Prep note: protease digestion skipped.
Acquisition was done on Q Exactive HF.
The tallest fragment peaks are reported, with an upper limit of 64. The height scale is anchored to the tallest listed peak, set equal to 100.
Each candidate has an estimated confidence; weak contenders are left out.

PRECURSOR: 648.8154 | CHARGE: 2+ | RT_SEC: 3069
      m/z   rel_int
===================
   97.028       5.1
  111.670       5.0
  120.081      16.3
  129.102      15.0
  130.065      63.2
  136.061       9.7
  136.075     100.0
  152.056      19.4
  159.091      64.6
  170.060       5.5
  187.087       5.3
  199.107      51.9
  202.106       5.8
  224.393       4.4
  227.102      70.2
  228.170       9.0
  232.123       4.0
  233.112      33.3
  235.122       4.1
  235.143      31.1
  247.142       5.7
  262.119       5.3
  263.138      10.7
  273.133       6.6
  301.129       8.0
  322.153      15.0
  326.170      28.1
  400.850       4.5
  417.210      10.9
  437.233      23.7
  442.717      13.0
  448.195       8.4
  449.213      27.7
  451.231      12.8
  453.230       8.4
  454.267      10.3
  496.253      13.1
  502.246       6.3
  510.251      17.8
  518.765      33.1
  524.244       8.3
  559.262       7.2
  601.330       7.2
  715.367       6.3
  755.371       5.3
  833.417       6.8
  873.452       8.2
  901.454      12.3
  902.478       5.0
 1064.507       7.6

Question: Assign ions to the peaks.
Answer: y2 = 233.11 | b2 = 227.10 | b3 = 326.17 | b4 = 454.27 | b5 = 601.33 | b6 = 715.37 | b7 = 901.45 | b7++ = 451.23 | b8 = 1064.51 | b4-NH3 = 437.23 | b7-NH3++ = 442.72 | b8-NH3++ = 524.24 | a2 = 199.11 | a7 = 873.45 | internal VK = 228.17 | internal YV-CO = 235.14 | internal FN = 262.12 | internal YV = 263.14 | internal NW-CO = 273.13 | internal NW = 301.13 | internal FNW = 448.20 | Imm-F = 120.08 | Imm-Y = 136.08 | Imm-W = 159.09

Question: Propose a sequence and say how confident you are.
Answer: PEVKFNWYVD
Probability correct: 99%
Alternatives: -

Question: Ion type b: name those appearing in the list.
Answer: b2, b3, b4, b5, b6, b7 and b8.

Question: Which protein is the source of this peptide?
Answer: Immunoglobulin gamma-1 heavy chain (P0DOX5), residues 273 to 282 (other genes whose proteins hold it: 1).